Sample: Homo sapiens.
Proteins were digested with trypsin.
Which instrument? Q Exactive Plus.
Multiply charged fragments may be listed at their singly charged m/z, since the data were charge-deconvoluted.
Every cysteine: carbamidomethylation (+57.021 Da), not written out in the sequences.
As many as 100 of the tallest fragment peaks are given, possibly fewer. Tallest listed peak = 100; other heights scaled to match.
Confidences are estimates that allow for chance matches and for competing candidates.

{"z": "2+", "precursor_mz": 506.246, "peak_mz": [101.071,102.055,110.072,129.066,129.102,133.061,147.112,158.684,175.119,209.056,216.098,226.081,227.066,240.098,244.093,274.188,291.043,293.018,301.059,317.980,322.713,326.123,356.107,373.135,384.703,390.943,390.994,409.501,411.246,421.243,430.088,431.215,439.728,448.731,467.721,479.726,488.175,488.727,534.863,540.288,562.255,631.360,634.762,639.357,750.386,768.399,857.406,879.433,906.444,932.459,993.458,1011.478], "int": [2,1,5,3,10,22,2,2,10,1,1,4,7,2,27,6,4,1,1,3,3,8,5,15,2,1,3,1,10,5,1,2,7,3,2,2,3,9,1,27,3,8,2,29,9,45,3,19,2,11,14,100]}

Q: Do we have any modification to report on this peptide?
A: No modifications to list.

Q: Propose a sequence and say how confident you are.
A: DQEVEHVR (confidence 99%)

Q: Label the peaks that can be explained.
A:
y1 +R: 175.119
y2 +V: 274.188
y3 +H: 411.246
y4 +E: 540.288
y5 +V: 639.357
y6 +E: 768.399
y6 2+: 384.703
y7 2+ +Q: 448.731
b2 +DQ: 244.093
b3 +E: 373.135
y6-H2O: 750.386
y7-NH3: 879.433
y7-H2O 2+: 439.728
b2-H2O: 226.081
b2-NH3: 227.066
b3-NH3: 356.107
a2: 216.098
p: 1011.478
immonium Q: 101.071
immonium E: 102.055
immonium H: 110.072

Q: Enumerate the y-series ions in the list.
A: y1, y2, y3, y4, y5, y6 and y7.

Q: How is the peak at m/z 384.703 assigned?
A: The peak at m/z 384.703 belongs to y6 2+, i.e. the last 6 residues (EVEHVR), charge 2+.

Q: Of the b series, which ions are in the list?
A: b2 and b3.